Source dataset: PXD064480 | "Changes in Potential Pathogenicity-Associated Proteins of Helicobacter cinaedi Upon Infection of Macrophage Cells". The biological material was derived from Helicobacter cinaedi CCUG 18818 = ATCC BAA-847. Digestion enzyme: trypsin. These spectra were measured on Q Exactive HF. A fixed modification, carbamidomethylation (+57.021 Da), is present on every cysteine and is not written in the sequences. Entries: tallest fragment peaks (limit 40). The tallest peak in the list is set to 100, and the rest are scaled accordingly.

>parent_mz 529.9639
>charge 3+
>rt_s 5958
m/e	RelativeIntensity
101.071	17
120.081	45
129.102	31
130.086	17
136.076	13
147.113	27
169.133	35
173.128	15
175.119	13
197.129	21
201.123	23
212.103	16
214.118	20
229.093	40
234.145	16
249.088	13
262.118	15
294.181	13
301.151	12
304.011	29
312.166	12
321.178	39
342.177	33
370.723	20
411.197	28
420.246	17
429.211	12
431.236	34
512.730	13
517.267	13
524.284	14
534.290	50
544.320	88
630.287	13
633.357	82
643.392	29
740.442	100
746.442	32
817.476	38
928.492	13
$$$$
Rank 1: NNLSITQALVNVSSK, high
Modifications: none | Molecular formula: C67H118N20O24 | Calculated mass: 1586.8628 Da | Mass error: +4.5 ppm | Explained intensity: 52% | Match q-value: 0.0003 | Order not fixed by the main ion series: I5-Q7
Fragment annotation: imm. Q at 101.071, y1-H2O at 129.102, y1-NH3 at 130.086, y1 at 147.113, int LS-CO at 173.128, int LS at 201.123, int VN at 214.118, b2 at 229.093, y2 at 234.145, int TQA at 301.151, y3 at 321.178, b3 at 342.177, b4-H2O at 411.197, y4 at 420.246, b4 at 429.211, y5-NH3 at 517.267, precursor-NH3^3 at 524.284, y5 at 534.290, y6 at 633.357, y7 at 746.442, y8 at 817.476